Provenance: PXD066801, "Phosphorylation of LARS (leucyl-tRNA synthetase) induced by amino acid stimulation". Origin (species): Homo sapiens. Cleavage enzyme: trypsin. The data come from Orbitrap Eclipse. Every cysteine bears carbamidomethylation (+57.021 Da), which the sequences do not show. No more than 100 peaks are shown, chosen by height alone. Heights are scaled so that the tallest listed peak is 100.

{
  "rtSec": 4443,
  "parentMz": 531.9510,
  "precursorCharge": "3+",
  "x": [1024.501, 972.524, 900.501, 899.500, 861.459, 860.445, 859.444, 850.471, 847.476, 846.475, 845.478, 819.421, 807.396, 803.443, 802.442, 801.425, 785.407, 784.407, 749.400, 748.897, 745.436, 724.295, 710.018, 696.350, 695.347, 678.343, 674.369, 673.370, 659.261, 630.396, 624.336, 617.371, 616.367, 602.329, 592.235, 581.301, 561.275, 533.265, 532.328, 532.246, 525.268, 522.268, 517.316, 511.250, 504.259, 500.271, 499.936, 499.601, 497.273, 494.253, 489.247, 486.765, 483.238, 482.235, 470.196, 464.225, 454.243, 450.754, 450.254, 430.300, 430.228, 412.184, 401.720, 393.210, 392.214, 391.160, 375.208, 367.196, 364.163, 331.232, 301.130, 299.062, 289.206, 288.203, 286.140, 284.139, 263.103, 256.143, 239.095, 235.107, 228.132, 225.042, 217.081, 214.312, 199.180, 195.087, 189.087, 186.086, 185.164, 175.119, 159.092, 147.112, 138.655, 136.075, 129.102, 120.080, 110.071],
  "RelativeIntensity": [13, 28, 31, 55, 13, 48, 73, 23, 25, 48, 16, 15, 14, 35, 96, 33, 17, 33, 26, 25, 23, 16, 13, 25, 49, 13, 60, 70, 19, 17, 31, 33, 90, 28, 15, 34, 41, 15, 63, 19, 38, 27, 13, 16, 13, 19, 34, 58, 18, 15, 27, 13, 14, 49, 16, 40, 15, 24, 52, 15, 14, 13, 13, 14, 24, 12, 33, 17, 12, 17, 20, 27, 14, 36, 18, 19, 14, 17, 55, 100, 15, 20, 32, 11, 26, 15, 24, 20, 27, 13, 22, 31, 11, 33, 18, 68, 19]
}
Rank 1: GHSTVVNPWGEVLAK
Assignment confidence: 99%
Mods: none
Calculated monoisotopic mass: 1592.8311 Da
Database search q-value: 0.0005
Protein: Omega-amidase NIT2 (NIT2, Q9NQR4)
Protein positions: 220-234
Protein's organism: Homo sapiens
Termini: one end was not made by the enzyme
Order taken from the database: G1-H2, S3-V5, G10-E11, L13-A14
Identified fragments: 110.071 -> imm. H, 129.102 -> y1-H2O, 147.112 -> y1, 159.092 -> imm. W, 195.087 -> b2, 286.140 -> internal-GEV, 331.232 -> y3, 393.210 -> y7-NH3^2+, 401.720 -> y7^2+, 430.300 -> y4, 450.254 -> y8^2+, 450.754 -> y8^2+ iso1, 454.243 -> a5, 464.225 -> b5-H2O, 482.235 -> b5, 483.238 -> b5 iso1, 581.301 -> b6, 616.367 -> y6, 617.371 -> y6 iso1, 695.347 -> b7, 696.350 -> b7 iso1, 802.442 -> y7, 803.443 -> y7 iso1, 899.500 -> y8, 900.501 -> y8 iso1